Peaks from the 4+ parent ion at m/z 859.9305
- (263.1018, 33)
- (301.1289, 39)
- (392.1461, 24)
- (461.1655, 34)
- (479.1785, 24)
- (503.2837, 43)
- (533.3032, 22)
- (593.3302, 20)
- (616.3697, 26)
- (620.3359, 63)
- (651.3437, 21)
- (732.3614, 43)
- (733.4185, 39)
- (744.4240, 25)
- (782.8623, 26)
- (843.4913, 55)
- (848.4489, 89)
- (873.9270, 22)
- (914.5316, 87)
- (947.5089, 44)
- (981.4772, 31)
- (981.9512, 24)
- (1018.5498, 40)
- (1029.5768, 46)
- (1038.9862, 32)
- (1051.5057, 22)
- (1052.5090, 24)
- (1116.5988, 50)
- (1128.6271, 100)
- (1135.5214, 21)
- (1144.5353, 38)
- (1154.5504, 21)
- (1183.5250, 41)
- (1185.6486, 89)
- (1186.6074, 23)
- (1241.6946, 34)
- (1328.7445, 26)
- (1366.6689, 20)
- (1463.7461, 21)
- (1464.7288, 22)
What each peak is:
533.3032  y5
620.3359  y6 +S
733.4185  y7 +L
848.4489  y8 +D
947.5089  y9 +V
1018.5498  y10 +A
651.3437  b6
1052.5090  b9 +IQC(cam)
981.4772  b17^2
1038.9862  b18^2 +D
1144.5353  b20-H2O^2
First choice: LADTHLIQC(cam)TPSGHMWIDQTLAVDLSSTGLR [90%]
Molecular formula: C148H238N42O48S2 | Theoretical neutral mass: 3435.6915 Da | Mass error: +0.4 ppm | Matched intensity: 29% | Bonds covered: 10 of 30 | Observed mass: 3435.693 Da | Order not shown by the fragments: L1-L6, I7-C9, T10-I17, Q19-L21, S27-R31
Apparently also in the isolation window: FDESIDVAVQLGIDAK, charge 2, m/z 860.45; its peaks: b2 263.1018, b3 392.1461, b4 479.1785, y5 503.2837, y6 616.3697, y7 744.4240, y8 843.4913, y9 914.5316, y11 1128.6271, y13 1328.7445

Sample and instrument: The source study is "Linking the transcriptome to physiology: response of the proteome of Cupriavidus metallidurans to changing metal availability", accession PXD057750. The sample material stems from Cupriavidus metallidurans CH34. Conditions of this sample: medium: Tris-buffered mineral salt medium with sodium gluconate. Proteolytic enzyme: trypsin. Tandem mass spectra were obtained on Orbitrap Exploris 480 by means of HCD fragmentation.